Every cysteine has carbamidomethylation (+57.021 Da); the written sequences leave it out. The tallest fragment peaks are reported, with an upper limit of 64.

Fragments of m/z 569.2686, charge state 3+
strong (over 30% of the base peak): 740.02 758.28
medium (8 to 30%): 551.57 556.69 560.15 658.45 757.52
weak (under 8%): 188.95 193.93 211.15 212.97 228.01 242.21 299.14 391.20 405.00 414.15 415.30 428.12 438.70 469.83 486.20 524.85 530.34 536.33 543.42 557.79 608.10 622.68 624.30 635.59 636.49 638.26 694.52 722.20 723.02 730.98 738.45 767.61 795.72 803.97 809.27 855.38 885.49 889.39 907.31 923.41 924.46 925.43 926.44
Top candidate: VQYTETEPYHNYR[+6.0201] 0.99
Formula: C70[13C]6H106N20O25
Theoretical neutral mass: 1704.7839 Da
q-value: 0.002
Protein match: Zinc finger CCCH domain-containing protein 18 (ZC3H18, Q86VM9)
Organism: Homo sapiens
Measured neutral mass: 1704.784 Da
Order not fixed by the main ion series: T4-E5, H10-R13
Matched peaks:
b2 228.01
y6(2+) 428.12
y8(2+) 543.42
b9(2+) 556.69
y10(2+) 658.45
b6 722.20
y11(2+) 740.02
y5 758.28
y12(2+) 803.97
y6 855.38

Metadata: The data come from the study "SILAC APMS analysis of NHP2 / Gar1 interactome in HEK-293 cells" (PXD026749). Source organism: Homo sapiens. Recorded for this sample: strain: HEK293 Flp-In T-REx; material: GFP-Trap immunoprecipitate from whole-cell extract; treatment: doxycycline induction of GFP-tagged bait; time: 3 h induction; extract: SDS-PAGE gel slices, in-gel trypsin digest; mixed silac conditions: parental control cells (light), GFP-NHP2 (medium), GFP-GAR1 (heavy). enzyme=trypsin. The instrument was LTQ Orbitrap Elite. Low-resolution MS/MS; allow 0.5 m/z on fragment masses.